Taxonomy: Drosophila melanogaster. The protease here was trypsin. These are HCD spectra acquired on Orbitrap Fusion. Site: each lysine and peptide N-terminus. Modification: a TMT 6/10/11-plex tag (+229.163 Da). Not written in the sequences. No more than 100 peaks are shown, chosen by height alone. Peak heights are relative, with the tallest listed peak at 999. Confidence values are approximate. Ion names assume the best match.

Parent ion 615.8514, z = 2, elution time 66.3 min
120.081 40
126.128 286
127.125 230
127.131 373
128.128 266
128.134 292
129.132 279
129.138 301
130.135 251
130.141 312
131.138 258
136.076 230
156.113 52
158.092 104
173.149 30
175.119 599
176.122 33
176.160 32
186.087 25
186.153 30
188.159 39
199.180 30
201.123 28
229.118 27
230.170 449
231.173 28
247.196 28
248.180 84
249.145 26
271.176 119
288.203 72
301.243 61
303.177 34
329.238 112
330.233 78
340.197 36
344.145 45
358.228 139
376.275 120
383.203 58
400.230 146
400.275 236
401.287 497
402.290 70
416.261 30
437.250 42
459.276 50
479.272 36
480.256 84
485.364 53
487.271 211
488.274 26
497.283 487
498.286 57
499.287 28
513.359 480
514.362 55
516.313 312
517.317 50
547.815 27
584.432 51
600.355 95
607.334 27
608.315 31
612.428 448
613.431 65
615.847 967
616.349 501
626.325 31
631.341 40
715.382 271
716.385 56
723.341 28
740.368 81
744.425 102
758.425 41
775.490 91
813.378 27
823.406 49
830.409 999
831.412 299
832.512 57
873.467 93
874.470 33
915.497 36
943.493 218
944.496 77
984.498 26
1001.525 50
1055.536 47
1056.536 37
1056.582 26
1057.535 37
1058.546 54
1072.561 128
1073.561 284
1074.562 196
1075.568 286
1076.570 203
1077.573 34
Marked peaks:
175.119: y1+ +R
288.203: y2+ +L
401.287: y3+ +I
516.313: y4+ +D
631.341: y5+ +D
744.425: y6+ +L
873.467: y7+ +E
358.228: b1+ +Q
487.271: b2+ +E
600.355: b3+ +L
715.382: b4+ +D
830.409: b5+ +D
943.493: b6+ +I
1056.582: b7+ +L
158.092: y1-NH3+
271.176: y2-NH3+
813.378: b5-NH3+
330.233: a1+
459.276: a2+
915.497: a6+
607.334: parent-NH3++
615.847: parent++
201.123: internal-LD-CO
229.118: internal-LD
344.145: internal-LDD
230.170: tag ion
126.128: reporter ion
127.125: reporter ion
127.131: reporter ion
128.128: reporter ion
128.134: reporter ion
129.132: reporter ion
129.138: reporter ion
130.135: reporter ion
130.141: reporter ion
131.138: reporter ion
176.122: y1+ iso1
231.173: tag ion iso1
402.290: y3+ iso1
488.274: b2+ iso1
517.317: y4+ iso1
616.349: parent++ iso1
716.385: b4+ iso1
831.412: b5+ iso1
874.470: y7+ iso1
944.496: b6+ iso1
Candidate peptides:
  QELDDILR, probability 0.90
Mods: only the fixed ones
Monoisotopic mass: 1229.6819 Da
Share of listed intensity explained: 65%
Cleavages seen: 7 of 7
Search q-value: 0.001
Measured neutral mass: 1229.688 Da
Order taken from the database: none
Looks chimeric with: VALVYGQM[Oxidation]NEPPGAR [z=3] - y3+ 303.177, y4+ 400.230, b2+ 400.275, y5+ 497.283, b3+ 513.359, b4+ 612.428, y6+ 626.325, y7+ 740.368, b5+ 775.490, b6+ 832.512